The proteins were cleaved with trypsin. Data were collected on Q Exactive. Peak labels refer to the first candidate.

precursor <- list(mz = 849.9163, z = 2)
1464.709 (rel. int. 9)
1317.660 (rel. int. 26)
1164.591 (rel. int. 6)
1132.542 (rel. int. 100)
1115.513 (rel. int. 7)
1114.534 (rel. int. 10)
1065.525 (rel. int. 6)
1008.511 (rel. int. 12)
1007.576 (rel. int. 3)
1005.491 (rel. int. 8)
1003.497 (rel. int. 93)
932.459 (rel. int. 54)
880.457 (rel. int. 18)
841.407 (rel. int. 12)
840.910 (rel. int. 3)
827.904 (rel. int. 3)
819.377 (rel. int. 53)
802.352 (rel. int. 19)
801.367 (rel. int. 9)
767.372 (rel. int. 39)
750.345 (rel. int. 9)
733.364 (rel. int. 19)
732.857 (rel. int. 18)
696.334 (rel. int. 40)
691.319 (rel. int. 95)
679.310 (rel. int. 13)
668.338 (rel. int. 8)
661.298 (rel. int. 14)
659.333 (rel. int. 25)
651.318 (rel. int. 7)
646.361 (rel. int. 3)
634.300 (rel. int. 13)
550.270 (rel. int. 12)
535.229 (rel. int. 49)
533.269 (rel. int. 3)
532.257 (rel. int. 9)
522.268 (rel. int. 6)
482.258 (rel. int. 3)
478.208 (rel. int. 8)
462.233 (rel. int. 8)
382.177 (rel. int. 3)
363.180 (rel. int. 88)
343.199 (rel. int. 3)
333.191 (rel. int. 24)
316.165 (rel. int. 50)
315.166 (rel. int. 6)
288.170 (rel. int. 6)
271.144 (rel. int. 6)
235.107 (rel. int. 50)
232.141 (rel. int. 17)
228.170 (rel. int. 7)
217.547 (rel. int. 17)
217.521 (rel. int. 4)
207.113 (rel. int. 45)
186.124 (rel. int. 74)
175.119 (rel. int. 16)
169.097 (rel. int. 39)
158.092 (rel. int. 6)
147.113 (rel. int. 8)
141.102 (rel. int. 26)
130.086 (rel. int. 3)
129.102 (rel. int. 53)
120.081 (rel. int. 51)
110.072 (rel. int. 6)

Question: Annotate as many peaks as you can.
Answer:
y1	175.119
y2	232.141
y3	363.180
y4	478.208
y5	535.229
y6	634.300
y7	691.319
y8	819.377
y9	932.459
y10	1003.497
y11	1132.542
y12	1317.660
y12++	659.333
y13	1464.709
y13++	732.857
b2	235.107
b3	382.177
b5	696.334
b6	767.372
b7	880.457
b8	1008.511
b9	1065.525
b9++	533.269
b10	1164.591
y1-NH3	158.092
y8-H2O	801.367
y8-NH3	802.352
y11-H2O	1114.534
y11-NH3	1115.513
b4-NH3	550.270
b5-NH3	679.310
b6-NH3	750.345
a2	207.113
a5	668.338
precursor-H2O++	840.910
precursor-NH3++	841.407
internal-K[Carbamidomethyl]E	315.166
internal-FK[Carbamidomethyl]	333.191
internal-FK[Carbamidomethyl]E	462.233
F immonium	120.081
y13++ M+1	733.364

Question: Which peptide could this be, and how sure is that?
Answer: SFFK[Carbamidomethyl]EALQGVGDMGR 0.90